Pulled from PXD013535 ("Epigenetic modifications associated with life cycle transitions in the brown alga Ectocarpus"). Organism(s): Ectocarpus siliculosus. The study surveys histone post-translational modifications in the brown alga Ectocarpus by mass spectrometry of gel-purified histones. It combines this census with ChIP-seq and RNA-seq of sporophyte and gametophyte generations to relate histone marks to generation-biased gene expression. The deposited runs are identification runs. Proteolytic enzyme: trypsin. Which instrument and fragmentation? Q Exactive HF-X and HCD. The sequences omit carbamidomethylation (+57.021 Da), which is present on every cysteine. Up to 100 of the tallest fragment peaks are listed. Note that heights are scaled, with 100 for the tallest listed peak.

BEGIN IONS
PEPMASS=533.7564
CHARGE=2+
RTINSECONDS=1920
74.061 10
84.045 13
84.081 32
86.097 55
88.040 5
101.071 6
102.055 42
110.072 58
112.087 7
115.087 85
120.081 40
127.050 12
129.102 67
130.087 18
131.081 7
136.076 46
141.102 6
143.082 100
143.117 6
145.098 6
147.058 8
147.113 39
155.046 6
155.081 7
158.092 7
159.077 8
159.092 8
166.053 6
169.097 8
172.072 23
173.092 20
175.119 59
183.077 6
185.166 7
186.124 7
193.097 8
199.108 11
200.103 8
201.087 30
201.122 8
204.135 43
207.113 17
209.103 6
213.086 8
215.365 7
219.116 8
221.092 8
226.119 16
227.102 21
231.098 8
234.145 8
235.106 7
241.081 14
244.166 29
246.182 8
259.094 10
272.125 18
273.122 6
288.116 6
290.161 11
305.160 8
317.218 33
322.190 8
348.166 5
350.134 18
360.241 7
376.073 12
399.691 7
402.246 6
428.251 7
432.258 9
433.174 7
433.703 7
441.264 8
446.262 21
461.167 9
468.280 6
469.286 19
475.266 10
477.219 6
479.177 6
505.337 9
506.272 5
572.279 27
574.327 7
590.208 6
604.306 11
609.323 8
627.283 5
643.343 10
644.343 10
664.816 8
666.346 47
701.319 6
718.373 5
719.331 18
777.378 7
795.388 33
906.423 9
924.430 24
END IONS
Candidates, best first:
1. AAEEGYELGK	0.99
Modified residues: none
Formula: C46H71N11O18
Precursor error: +0.4 ppm
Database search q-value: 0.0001
Organism: Ectocarpus siliculosus
Precursor neutral mass: 1065.498 Da
Order not fixed by the main ion series: none
Peak identities: 84.045: imm E-H2O, 84.081: imm K-NH3, 86.097: imm L/I, 102.055: imm E, 115.087: a(2), 129.102: y(1)-H2O, 130.087: y(1)-NH3, 136.076: imm Y, 143.082: b(2), 147.113: y(1), 186.124: y(2)-H2O, 204.135: y(2), 272.125: b(3), 317.218: y(3), 350.134: EGY internal, 428.251: y(4)-H2O, 446.262: y(4), 479.177: EEGY internal, 609.323: y(5), 666.346: y(6), 777.378: y(7)-H2O, 795.388: y(7), 906.423: y(8)-H2O, 924.430: y(8)